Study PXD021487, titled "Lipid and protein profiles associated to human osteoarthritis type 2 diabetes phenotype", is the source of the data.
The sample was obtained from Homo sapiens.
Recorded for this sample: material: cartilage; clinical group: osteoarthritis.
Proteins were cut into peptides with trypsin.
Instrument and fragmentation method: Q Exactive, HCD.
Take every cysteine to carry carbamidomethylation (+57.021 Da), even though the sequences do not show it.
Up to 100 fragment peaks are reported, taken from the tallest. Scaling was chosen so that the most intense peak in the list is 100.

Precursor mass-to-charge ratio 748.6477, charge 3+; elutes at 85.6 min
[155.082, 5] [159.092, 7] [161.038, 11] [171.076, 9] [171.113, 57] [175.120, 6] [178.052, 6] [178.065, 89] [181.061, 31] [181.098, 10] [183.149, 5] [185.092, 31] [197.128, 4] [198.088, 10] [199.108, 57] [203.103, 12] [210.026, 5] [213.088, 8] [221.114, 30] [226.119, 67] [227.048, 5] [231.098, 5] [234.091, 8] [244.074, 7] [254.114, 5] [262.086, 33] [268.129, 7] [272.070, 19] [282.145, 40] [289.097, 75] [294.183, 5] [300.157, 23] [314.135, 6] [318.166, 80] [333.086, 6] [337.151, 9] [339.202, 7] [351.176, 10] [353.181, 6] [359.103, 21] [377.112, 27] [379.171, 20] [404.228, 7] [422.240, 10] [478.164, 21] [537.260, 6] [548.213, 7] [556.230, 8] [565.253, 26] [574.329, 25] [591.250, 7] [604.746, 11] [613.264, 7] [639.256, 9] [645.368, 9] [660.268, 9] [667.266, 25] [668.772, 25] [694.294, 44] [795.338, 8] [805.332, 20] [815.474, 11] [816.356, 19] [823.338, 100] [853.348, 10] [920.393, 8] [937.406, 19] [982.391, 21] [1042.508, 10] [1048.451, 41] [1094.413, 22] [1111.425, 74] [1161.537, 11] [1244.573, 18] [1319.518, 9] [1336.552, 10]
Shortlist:
- CQPSGHWEEPQITCTDPTT: 99%
Mods: only the fixed ones
Formula: C93H138N26O35S2
Monoisotopic mass: 2242.9259 Da
Explained intensity: 40%
Cleavages seen: 9 of 18
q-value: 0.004
Protein's organism: Homo sapiens
Measured neutral mass: 2242.921 Da
Stretches of unproven order: C1-Q2, P3-H6, I12-D16
Explained peaks:
- Imm-W, 159.09
- y2-H2O, 203.10
- y2, 221.11
- b2-NH3, 272.07
- b2, 289.10
- y3-H2O, 300.16
- int TDP, 314.14
- y3, 318.17
- int PQI, 339.20
- int CTD-H2O, 359.10
- int CTD, 377.11
- int TCTD, 478.16
- int PSGHW, 565.25
- b10^2, 604.75
- b11-NH3^2, 660.27
- b6, 667.27
- b11^2, 668.77
- int PSGHWE, 694.29
- b7, 853.35
- b8, 982.39
- b9-NH3, 1094.41
- b9, 1111.43
- b11-NH3, 1319.52
- b11, 1336.55